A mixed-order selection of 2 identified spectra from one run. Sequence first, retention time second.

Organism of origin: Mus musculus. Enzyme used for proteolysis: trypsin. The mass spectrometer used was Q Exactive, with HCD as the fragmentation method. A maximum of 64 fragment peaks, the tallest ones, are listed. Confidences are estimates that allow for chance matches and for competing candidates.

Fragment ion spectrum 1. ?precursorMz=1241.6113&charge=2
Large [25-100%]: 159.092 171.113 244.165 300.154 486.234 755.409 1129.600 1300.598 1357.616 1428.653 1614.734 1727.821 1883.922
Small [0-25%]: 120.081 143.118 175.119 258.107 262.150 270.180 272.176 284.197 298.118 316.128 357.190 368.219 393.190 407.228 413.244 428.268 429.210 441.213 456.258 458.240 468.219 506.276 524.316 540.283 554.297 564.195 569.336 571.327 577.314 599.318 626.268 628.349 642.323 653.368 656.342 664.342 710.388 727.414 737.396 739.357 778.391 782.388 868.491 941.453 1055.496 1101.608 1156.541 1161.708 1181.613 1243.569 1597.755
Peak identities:
175.12 → y1+ +R
262.15 → y2+ +S
393.19 → y3+ +M
506.28 → y4+ +L
577.31 → y5+ +A
664.34 → y6+ +S
778.39 → y7+ +N
941.45 → y8+ +Y
1055.50 → y9+ +N
1156.54 → y10+ +T
1243.57 → y11+ +S
1300.60 → y12+ +G
1357.62 → y13+ +G
1428.65 → y14+ +A
1614.73 → y15+ +W
1727.82 → y16+ +I
1883.92 → y18+ +GV
171.11 → b2+ +GL
300.15 → b3+ +E
486.23 → b4+ +W
599.32 → b5+ +L
656.34 → b6+ +G
755.41 → b7+ +V
868.49 → b8+ +I
468.22 → b4-H2O+
737.40 → b7-H2O+
143.12 → a2+
458.24 → a4+
571.33 → a5+
628.35 → a6+
727.41 → a7+
270.18 → LGV internal
298.12 → EW-H2O internal
316.13 → EW internal
357.19 → WLG internal
429.21 → LEW internal
456.26 → WLGV internal
159.09 → W immonium
Peptide: GLEWLGVIWAGGSTNYNSALMSR
P(correct): 0.99
Eluted at 28.9 min

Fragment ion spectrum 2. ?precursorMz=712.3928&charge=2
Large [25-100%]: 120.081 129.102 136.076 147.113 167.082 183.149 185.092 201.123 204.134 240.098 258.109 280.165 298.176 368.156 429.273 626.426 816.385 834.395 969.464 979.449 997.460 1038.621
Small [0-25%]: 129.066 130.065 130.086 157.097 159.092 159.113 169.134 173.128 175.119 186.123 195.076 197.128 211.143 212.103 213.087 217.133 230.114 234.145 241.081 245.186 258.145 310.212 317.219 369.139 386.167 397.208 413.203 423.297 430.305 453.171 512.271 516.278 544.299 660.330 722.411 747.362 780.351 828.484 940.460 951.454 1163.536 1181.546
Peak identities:
147.11 → y1+ +K
204.13 → y2+ +G
317.22 → y3+ +L
430.31 → y4+ +L
626.43 → y6+ +PV
828.48 → y8+ +SD
1038.62 → y10+ +PI
258.11 → b2+ +QE
386.17 → b3+ +Q
129.10 → y1-H2O+
130.09 → y1-NH3+
186.12 → y2-H2O+
240.10 → b2-H2O+
241.08 → b2-NH3+
368.16 → b3-H2O+
369.14 → b3-NH3+
780.35 → b7-H2O+
230.11 → a2+
280.17 → PIS-H2O internal
298.18 → PIS internal
310.21 → PVL internal
413.20 → PISD internal
423.30 → PVLL internal
Peptide: QEQPISDPVLLGK
P(correct): 0.99
Eluted at 22.6 min